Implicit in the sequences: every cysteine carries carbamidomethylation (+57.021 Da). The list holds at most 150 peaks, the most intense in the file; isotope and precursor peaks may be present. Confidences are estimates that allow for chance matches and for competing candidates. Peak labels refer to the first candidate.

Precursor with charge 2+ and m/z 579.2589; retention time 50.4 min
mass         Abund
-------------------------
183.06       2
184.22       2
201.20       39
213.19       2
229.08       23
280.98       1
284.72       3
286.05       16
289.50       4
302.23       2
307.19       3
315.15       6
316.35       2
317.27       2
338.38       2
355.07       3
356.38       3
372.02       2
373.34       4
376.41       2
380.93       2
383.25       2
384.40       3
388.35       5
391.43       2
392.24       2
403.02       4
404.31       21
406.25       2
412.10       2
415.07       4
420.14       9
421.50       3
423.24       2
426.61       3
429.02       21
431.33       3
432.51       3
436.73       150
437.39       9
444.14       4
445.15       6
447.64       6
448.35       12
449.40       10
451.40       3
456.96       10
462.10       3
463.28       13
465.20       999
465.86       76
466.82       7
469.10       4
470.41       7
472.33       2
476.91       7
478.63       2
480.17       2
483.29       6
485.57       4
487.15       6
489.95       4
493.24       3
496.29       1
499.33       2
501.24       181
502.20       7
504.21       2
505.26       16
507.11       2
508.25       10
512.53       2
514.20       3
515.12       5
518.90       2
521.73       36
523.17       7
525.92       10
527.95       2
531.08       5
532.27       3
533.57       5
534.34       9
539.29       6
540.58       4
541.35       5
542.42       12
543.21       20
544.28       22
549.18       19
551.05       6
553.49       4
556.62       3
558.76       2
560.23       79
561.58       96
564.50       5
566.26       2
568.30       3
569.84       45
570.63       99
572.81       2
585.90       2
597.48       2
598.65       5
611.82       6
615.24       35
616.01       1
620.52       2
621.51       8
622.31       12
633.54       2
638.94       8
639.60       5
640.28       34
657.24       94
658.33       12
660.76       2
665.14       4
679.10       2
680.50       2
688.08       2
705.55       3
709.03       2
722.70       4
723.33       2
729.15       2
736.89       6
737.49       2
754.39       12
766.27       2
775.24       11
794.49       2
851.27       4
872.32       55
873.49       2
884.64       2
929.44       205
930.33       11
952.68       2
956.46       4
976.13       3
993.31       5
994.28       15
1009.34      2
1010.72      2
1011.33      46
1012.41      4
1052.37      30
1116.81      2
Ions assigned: 404.31 y3 +PCK, 501.24 y4 +P, 615.24 y5 +N, 872.32 y7 +PC, 436.73 y7²⁺, 929.44 y8 +G, 465.20 y8²⁺, 521.73 y9²⁺ +I, 229.08 b2 +DI, 657.24 b6, 1011.33 b9 +PPC, 640.28 b6-NH3, 201.20 a2, 502.20 y4 13C, 658.33 b6 13C, 873.49 y7 13C, 930.33 y8 13C, 1012.41 b9 13C
Shortlist:
- DIGPCNPPCK (0.99)
Modifications: only the fixed ones
Precursor mass error: +2.4 ppm
Explained intensity: 65%
Backbone bonds with an ion: 7 of 9
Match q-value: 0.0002
Protein: Uncharacterized protein (TNCV_2227031, A0A8X6WFH4)
Protein positions: 29-38
Protein's organism: Trichonephila clavipes
Neutral mass: 1156.503 Da

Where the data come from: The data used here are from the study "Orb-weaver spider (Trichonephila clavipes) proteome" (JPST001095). The sample derives from Trichonephila clavipes. Recorded for this sample: material: dragline silk. The digestion used trypsin. Acquisition was done on LTQ Orbitrap. Expect fragment mass errors of up to 0.5 m/z.